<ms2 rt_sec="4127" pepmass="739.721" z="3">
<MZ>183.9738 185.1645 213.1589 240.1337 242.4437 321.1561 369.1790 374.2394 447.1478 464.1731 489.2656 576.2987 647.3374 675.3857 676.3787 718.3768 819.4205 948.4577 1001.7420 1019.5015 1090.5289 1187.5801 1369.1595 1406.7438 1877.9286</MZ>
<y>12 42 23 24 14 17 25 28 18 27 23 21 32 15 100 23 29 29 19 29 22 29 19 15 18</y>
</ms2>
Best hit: LVM(ox)KDDKIAPAAETAASN(deam)GAVK, confident
Mods: oxidation on M3 and deamidation on N18 | Chemical formula: C94H161N25O34S | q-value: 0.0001
Ion assignments: a2 = 185.16, b2 = 213.16, int APA = 240.13, int PAAE = 369.18, y4 = 374.24, y5 = 489.27, y6 = 576.30, y7 = 647.34, y8 = 718.38, y9 = 819.42, y10 = 948.46, y11 = 1019.50, y12 = 1090.53, y13 = 1187.58

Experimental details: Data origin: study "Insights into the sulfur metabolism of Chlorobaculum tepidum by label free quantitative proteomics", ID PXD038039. The sample derives from Chlorobaculum tepidum TLS. Conditions of this sample: material: whole cell lysate; time: 20 hours post incubation. Protein cleavage by trypsin. Fragmentation used: HCD.